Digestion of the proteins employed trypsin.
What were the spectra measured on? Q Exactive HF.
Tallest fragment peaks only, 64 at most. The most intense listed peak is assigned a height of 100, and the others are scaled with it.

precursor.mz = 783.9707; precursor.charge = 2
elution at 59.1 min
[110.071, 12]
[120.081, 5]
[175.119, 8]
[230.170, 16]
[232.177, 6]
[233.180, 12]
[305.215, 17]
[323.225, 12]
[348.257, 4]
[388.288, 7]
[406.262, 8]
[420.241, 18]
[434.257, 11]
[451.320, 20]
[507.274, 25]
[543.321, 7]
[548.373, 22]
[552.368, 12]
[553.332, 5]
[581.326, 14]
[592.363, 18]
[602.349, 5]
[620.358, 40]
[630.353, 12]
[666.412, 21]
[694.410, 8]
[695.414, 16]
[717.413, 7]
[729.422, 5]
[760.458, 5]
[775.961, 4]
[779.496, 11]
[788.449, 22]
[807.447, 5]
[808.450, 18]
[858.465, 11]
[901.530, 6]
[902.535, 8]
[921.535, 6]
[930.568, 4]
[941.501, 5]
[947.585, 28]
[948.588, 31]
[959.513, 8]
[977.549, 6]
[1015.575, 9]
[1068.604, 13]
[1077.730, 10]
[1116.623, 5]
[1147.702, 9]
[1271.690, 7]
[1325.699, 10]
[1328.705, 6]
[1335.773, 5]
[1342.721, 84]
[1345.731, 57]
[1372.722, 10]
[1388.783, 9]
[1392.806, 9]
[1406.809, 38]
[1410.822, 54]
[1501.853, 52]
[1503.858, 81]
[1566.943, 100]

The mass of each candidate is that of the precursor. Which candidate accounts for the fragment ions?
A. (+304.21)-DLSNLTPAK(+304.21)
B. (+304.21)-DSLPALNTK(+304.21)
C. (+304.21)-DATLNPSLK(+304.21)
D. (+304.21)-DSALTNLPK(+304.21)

B, i.e. (+304.21)-DSLPALNTK(+304.21).

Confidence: confident
Peak identities:
1566.94 → prec
620.36 → b3
948.59 → y6 isotope
947.59 → y6
507.27 → b2
788.45 → b5
666.41 → y3
451.32 → y1
592.36 → a3
420.24 → b1
305.22 → intact tag
552.37 → y2
779.50 → y4
1015.58 → b7
1147.70 → y8
717.41 → b4
901.53 → b6
760.46 → a5
602.35 → b3-H2O
1116.62 → b8